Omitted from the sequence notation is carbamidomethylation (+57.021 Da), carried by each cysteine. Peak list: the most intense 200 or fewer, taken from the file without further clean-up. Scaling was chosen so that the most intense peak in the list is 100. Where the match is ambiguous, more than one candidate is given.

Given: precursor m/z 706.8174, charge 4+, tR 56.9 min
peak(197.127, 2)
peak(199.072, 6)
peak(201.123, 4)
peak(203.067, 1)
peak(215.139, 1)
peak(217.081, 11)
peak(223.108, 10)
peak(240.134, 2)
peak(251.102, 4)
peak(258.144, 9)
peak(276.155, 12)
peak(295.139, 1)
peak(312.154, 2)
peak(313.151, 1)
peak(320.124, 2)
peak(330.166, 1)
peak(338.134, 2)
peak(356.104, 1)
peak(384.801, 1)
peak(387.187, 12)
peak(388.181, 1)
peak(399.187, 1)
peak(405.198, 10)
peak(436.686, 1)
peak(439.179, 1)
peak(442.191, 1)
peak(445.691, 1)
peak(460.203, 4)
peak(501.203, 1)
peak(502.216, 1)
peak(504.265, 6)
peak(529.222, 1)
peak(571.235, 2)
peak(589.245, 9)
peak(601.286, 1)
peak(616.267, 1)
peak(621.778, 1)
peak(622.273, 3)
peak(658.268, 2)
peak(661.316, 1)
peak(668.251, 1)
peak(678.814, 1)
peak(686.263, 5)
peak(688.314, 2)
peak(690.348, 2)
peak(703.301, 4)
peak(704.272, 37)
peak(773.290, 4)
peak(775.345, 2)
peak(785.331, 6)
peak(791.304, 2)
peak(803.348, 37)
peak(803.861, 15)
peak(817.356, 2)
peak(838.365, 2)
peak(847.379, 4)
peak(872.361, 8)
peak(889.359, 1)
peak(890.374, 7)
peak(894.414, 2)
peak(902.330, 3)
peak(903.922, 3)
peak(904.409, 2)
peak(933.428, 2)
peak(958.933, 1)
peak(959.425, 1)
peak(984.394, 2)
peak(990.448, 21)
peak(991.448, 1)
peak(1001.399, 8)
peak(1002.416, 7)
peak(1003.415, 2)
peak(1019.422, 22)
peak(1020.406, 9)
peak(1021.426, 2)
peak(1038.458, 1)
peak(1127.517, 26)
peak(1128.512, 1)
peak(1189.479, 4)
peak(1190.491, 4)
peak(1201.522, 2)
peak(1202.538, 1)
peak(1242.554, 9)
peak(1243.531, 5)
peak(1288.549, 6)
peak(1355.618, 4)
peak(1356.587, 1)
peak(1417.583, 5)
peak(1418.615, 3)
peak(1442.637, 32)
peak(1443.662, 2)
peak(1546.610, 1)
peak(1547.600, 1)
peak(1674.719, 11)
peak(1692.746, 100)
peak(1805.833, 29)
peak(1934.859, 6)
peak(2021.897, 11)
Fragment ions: y2 +EK (276.155) | y3 +E (405.198) | y4 +V (504.265) | y5 +W (690.348) | y7 +EN (933.428) | y8 +G (990.448) | y9 +H (1127.517) | y10 +D (1242.554) | y10++ (621.778) | y11 +L (1355.618) | y12 +S (1442.637) | y14 +SY (1692.746) | y15 +I (1805.833) | y16 +E (1934.859) | y17 +S (2021.897) | b2 +DS (203.067) | b4 +KE (460.203) | b5 +E (589.245) | b6 +D (704.272) | b7 +V (803.348) | b8 +S (890.374) | b8++ (445.691) | b9 +E (1019.422) | y2-H2O (258.144) | y3-H2O (387.187) | y14-H2O (1674.719) | y14-NH3++ (838.365) | y15-H2O++ (894.414) | y16-H2O++ (958.933) | b3-H2O (313.151) | b4-H2O (442.191) | b5-H2O (571.235) | b6-H2O (686.263) | b7-H2O (785.331) | b8-H2O (872.361) | b8-H2O++ (436.686) | b9-H2O (1001.399) | b9-H2O++ (501.203) | b11-H2O (1201.522) | b18-NH3++ (1002.416) | a7 (775.345) | internal SE-H2O (199.072) | internal IS (201.123) | internal SE (217.081) | internal SY-CO (223.108) | internal SY (251.102) | internal SEI-H2O (312.154) | internal SYS-H2O (320.124) | internal SEI (330.166) | internal SYS (338.134) | internal KEED (502.216) | y8 isotope (991.448) | y9 isotope (1128.512)
Leading candidate: DSKEEDVSEISYSLDHGENWVEEK
Certainty: high, 99%
PTMs: none | Error: +1.6 ppm | Explained intensity: 82% | Bonds covered: 18 of 23 | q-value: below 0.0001 | Taxon: Sordaria macrospora

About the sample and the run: The sample material stems from Sordaria macrospora. Recorded for this sample: strain: R19027 (wild type); genotype: wild type; genome: PRJNA391581; material: mycelium; time: 7 days; medium: BMM liquid medium; method: trypsin digestion, pH 8. Digestion of the proteins employed trypsin.